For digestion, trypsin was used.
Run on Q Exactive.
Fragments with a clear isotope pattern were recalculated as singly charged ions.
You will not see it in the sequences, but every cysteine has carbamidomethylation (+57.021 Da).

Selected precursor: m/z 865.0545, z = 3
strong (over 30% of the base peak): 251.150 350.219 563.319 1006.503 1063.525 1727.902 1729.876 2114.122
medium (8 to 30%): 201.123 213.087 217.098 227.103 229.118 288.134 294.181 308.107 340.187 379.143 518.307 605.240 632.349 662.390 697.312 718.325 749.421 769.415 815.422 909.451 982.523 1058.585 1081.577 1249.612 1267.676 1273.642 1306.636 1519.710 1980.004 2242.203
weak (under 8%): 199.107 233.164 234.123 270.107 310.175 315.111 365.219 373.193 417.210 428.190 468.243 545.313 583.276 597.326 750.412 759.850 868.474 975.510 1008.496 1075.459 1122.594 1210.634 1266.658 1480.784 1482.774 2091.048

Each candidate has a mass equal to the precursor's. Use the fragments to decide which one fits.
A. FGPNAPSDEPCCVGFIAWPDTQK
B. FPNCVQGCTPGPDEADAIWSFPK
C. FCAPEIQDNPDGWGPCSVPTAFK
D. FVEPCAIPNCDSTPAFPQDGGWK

C fits best. Tally of matched b and y ions: 0 for A, 0 for B, 16 for C and 0 for D.

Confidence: 0.99
Ions assigned: 294.181 y2; 365.219 y3; 563.319 y5; 662.390 y6; 749.421 y7; 909.451 y8; 1006.503 y9; 1063.525 y10; 1249.612 y11; 1306.636 y12; 759.850 y14²⁺; 308.107 b2; 379.143 b3; 605.240 b5; 718.325 b6; 1075.459 b9; 545.313 y5-H2O; 199.107 int PT; 213.087 int PD; 227.103 int PE; 270.107 int PDG; 315.111 int GPC; 340.187 int PEI; 468.243 int PEIQ; 583.276 int PEIQD; 697.312 int PEIQDN